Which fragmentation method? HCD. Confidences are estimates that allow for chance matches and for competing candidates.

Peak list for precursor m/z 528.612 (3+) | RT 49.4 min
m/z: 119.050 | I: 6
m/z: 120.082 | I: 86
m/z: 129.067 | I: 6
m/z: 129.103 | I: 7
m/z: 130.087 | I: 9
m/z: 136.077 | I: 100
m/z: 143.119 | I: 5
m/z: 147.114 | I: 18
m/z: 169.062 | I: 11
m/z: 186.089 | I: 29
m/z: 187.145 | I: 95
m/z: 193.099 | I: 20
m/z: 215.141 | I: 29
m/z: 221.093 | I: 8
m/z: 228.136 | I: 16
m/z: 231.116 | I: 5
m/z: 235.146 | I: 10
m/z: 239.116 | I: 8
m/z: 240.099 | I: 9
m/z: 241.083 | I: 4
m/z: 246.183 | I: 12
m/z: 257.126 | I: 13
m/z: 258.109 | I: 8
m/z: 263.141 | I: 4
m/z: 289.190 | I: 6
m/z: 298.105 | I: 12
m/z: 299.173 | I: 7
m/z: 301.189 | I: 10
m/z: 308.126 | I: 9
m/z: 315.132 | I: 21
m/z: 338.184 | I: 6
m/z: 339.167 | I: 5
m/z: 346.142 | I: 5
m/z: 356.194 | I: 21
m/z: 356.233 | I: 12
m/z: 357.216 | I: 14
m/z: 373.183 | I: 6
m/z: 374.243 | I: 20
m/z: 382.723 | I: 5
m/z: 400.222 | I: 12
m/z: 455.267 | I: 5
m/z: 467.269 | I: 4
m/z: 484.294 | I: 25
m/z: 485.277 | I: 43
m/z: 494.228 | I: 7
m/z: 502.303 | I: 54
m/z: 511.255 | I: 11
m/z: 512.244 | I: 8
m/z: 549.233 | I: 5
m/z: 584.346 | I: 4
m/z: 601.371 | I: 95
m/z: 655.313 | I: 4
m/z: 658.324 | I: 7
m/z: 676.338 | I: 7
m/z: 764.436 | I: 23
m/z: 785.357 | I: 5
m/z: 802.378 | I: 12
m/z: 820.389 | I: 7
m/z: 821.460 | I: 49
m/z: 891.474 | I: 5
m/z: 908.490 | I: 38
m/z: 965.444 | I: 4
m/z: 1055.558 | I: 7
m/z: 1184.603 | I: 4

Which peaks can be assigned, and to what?
147.114 y1+ +K, 246.183 y2+ +V, 374.243 y3+ +Q, 502.303 y4+ +Q, 601.371 y5+ +V, 301.189 y5++, 764.436 y6+ +Y, 382.723 y6++, 821.460 y7+ +G, 908.490 y8+ +S, 1055.558 y9+ +F, 1184.603 y10+ +E, 215.141 b2+ +TL, 400.222 b4+ +GQ, 676.338 b6+ +EF, 820.389 b8+ +SG, 129.103 y1-H2O+, 130.087 y1-NH3+, 356.233 y3-H2O+, 357.216 y3-NH3+, 484.294 y4-H2O+, 485.277 y4-NH3+, 584.346 y5-NH3+, 511.255 b5-H2O+, 512.244 b5-NH3+, 658.324 b6-H2O+, 802.378 b8-H2O+, 965.444 b9-H2O+, 187.145 a2+, 186.089 int(GQ), 193.099 int(GY-CO), 221.093 int(GY), 228.136 int(VQ), 235.146 int(YV-CO), 240.099 int(QE-H2O), 257.126 int(QQ), 258.109 int(QE), 263.141 int(YV), 299.173 int(LGQ), 308.126 int(SGY), 315.132 int(GQE), 356.194 int(VQQ), 455.267 int(VQQV), 120.082 imm F, 136.077 imm Y

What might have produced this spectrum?
TLGQEFSGYVQQVK, 99%

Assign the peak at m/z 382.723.
The peak at m/z 382.723 belongs to y6++, i.e. the last 6 residues (YVQQVK), charge 2+.

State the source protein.
Fumarate hydratase, mitochondrial (FH, P07954), residues 243 to 256.